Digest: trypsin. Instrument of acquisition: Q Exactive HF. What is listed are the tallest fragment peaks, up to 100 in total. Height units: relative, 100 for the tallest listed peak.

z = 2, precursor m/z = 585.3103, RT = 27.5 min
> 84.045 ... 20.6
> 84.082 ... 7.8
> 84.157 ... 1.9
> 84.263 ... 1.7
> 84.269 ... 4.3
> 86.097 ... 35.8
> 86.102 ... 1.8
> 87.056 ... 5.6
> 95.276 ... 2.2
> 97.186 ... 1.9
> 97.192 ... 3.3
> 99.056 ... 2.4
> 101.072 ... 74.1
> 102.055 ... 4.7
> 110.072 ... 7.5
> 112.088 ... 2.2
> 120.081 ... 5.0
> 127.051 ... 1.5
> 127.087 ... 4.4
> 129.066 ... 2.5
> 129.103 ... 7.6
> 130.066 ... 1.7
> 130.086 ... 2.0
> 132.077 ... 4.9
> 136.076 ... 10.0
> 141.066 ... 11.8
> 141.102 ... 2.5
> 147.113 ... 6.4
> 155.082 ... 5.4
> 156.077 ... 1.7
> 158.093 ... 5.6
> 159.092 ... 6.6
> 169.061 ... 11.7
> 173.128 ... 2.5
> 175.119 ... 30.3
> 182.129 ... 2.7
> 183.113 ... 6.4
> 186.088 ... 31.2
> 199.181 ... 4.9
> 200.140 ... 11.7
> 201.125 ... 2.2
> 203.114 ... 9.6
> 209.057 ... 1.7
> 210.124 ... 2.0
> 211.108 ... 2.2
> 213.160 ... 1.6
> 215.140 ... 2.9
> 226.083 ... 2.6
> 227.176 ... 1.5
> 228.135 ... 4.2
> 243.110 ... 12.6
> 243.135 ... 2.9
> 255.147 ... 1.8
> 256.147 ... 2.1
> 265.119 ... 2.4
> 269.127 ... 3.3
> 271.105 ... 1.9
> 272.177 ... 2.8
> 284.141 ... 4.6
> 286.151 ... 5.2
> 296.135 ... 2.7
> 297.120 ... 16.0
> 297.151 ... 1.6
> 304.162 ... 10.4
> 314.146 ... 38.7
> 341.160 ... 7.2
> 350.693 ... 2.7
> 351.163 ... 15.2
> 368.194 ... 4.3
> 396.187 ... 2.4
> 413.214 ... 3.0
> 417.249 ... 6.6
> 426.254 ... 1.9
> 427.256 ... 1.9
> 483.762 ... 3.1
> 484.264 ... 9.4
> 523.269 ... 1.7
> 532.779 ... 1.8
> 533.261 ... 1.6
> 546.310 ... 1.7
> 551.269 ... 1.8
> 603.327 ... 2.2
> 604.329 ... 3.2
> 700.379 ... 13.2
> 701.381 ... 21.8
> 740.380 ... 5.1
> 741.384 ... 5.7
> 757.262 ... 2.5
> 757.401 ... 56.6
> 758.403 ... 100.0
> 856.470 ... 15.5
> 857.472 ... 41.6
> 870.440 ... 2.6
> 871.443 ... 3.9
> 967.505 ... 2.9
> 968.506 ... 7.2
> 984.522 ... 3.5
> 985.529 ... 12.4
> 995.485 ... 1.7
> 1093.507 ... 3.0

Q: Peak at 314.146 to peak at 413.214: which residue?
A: The spacing comes out at 99.068. That corresponds to valine (V), residue mass 99.068.

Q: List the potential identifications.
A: ANQVGPWIER
Match confidence: 99%
Could also be: none found

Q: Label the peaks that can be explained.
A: {"101.072": "immonium Q", "757.401": "y_6", "314.146": "b_3", "86.097": "immonium L/I", "186.088": "b_2", "175.119": "y_1", "84.045": "immonium E-H2O", "297.120": "b_3-NH3", "856.470": "y_7", "700.379": "y_5", "169.061": "b_2-NH3", "304.162": "y_2", "341.160": "internal GPW", "417.249": "y_3", "159.092": "immonium W", "87.056": "immonium N", "158.093": "a_2", "286.151": "a_3", "740.380": "y_6-NH3", "102.055": "immonium E", "984.522": "y_8", "483.762": "y_8-H2O++", "413.214": "b_4", "967.505": "y_8-NH3", "350.693": "y_5++", "296.135": "b_3-H2O", "396.187": "b_4-NH3", "112.088": "immonium R-NH3", "603.327": "y_4"}

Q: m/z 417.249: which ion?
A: Assignment for m/z 417.249: y_3, i.e. the last 3 residues (IER), charge 1+.

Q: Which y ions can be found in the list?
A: y1, y2, y3, y4, y5, y6, y7 and y8.

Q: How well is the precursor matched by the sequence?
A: The error is +6.1 ppm relative to the theoretical m/z of 585.3067.

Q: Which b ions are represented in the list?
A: b2, b3 and b4.